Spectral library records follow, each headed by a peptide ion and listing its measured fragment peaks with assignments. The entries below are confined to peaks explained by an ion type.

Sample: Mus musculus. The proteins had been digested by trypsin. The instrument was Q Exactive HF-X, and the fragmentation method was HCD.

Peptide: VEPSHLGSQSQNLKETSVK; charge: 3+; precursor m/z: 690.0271
147.113 21 y1
185.092 7 int(PS)
201.123 60 a2
225.098 7 int(SH)
229.118 37 b2
246.181 5 y2
251.149 5 int(HL)
304.140 8 int(PSH-H2O)
322.150 13 int(PSH)
333.213 4 y3
434.260 11 y4
435.233 13 int(PSHL)
492.255 5 int(PSHLG)
563.302 13 y5
581.637 11 y16^3
613.990 100 y17^3
703.366 41 y13^2
759.909 29 y14^2
828.438 22 y15^2
871.949 12 y16^2
918.527 11 y8
920.481 62 y17^2
1046.577 2 y9
1133.614 7 y10
1150.560 4 b11
1264.583 2 b12
1349.682 1 a13
1377.680 1 b13
1388.693 2 y13-NH3
1405.722 8 y13
1518.819 4 y14
Confidence in the match: 0.99

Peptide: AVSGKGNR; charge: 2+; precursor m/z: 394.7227
60.045 3 immonium S
72.082 24 immonium V
84.082 36 immonium K-NH3
143.118 100 a2
171.113 32 b2
175.120 15 y1
258.145 4 b3
266.154 9 y5^2
309.671 49 y6^2
346.182 16 y3
474.279 4 y4
531.302 15 y5
600.325 2 y6-H2O
601.305 4 y6-NH3
618.334 67 y6
Confidence in the match: 0.99